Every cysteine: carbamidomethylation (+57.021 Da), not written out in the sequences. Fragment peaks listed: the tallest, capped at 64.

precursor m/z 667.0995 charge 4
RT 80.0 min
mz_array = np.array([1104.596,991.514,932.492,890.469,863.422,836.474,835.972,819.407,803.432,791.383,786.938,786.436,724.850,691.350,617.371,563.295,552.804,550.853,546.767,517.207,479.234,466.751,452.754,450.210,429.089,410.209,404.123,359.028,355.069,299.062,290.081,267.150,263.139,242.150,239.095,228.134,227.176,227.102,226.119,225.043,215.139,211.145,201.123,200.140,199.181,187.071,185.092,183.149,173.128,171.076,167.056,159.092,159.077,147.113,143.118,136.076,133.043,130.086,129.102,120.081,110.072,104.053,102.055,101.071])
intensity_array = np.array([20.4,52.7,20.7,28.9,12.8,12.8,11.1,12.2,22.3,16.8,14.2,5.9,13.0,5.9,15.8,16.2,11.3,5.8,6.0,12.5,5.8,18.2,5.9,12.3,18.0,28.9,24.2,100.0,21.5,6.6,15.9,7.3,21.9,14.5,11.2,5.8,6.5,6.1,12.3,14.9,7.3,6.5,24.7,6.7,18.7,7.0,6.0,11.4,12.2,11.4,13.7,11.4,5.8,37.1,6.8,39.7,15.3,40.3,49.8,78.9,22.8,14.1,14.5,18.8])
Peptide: IPQSHIQQICENILTSGENLSRK
Assignment confidence: fairly high, 90%
Mods: only the fixed ones
Elemental formula: C112H189N35O38S
Mass error: +1.3 ppm
Share of listed intensity explained: 42%
Backbone bonds with an ion: 10 of 22
From protein: Glutathione S-transferase LANCL1 (Lancl1, O89112)
Position in protein: 174-196
Species: Mus musculus
Measured neutral mass: 2664.369 Da
Order not fixed by the main ion series: I1-P2, Q3-H5, I6-Q8, I9-N12, G17-E18, N19-R22
Assigned peaks: 147.113 is y(1); 617.371 is y(5); 803.432 is y(7); 890.469 is y(8); 991.514 is y(9); 1104.596 is y(10); 552.804 is y(10)^2+; 211.145 is b(2); 563.295 is b(5); 932.492 is b(8); 466.751 is b(8)^2+; 724.850 is b(12)^2+; 129.102 is y(1)-H2O; 130.086 is y(1)-NH3; 183.149 is a(2); 404.123 is int(CEN); 450.210 is int(PQSH); 517.207 is int(ICEN); 691.350 is int(PQSHIQ); 101.071 is Imm-Q; 102.055 is Imm-E; 110.072 is Imm-H; 133.043 is Imm-C(cam)

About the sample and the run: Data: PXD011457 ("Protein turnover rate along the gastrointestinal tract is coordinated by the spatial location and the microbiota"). Taxonomy: Mus musculus. Sample conditions: fraction: SAX fraction pH 3. The digest was prepared with trypsin. Fragmented by HCD.